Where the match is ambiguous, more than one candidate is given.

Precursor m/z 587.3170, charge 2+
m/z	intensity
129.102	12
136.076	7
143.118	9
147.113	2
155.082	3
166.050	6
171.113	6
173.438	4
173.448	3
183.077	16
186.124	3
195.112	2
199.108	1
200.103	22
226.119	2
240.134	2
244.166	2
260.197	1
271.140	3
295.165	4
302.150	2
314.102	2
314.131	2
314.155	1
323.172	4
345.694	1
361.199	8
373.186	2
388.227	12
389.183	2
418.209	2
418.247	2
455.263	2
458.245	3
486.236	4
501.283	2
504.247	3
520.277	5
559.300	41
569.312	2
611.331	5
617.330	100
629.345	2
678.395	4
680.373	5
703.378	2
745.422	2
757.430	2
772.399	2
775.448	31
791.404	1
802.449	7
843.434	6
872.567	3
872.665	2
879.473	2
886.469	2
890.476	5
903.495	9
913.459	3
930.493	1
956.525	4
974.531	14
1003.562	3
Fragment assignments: 295.165 y(2) +YI; 520.277 y(4) +PQ; 617.330 y(5) +P; 745.422 y(6) +K; 802.449 y(7) +G; 903.495 y(8) +T; 974.531 y(9) +A; 200.103 b(2) +AQ; 271.140 b(3) +A; 879.473 b(9); 886.469 y(8)-NH3; 956.525 y(9)-H2O; 183.077 b(2)-NH3; 186.124 GK internal; 195.112 PP internal; 226.119 PQ internal; 323.172 PPQ internal; 389.183 PQY internal; 486.236 PPQY internal; 136.076 imm(Y)
Top candidate: AQATGKPPQYI [99%]
Modifications: none | Calculated monoisotopic mass: 1172.6190 Da | Bond coverage: 7 of 10 | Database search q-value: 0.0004

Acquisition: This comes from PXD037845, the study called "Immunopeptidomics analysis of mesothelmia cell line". The sample derives from Homo sapiens. Digestion protocol: none (no protease). The measurements were made on Orbitrap Fusion.